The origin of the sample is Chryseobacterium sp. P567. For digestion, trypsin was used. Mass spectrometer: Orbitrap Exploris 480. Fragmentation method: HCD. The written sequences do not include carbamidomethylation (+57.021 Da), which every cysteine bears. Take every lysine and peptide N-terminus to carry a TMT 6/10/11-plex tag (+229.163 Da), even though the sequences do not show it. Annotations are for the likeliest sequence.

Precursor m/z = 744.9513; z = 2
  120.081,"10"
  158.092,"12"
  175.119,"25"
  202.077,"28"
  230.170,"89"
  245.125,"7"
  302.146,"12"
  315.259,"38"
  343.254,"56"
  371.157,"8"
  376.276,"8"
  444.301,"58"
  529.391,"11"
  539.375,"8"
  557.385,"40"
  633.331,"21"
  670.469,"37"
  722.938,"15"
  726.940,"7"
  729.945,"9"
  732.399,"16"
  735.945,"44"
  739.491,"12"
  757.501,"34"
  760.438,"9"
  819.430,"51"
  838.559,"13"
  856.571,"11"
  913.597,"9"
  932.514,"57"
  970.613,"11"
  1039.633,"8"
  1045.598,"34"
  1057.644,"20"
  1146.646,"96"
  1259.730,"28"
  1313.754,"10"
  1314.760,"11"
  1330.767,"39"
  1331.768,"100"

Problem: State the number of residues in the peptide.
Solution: Residues: 13.

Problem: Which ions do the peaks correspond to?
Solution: {"1146.646": "y12", "230.170": "whole tag", "444.301": "b2", "932.514": "y10", "343.254": "b1", "819.430": "y9", "735.945": "precursor-H2O 2+", "557.385": "b3", "315.259": "a1", "670.469": "b4", "757.501": "b5", "1045.598": "y11", "175.119": "y1", "633.331": "y7", "1057.644": "b9", "732.399": "y8", "838.559": "b6-H2O", "739.491": "b5-H2O", "158.092": "y1-NH3", "302.146": "y3-NH3", "529.391": "a3", "856.571": "b6", "970.613": "b8", "913.597": "b7", "1039.633": "b9-H2O", "539.375": "b3-H2O", "245.125": "y2-NH3"}

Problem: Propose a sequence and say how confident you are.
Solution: LTILSVGGSLGSR (99%)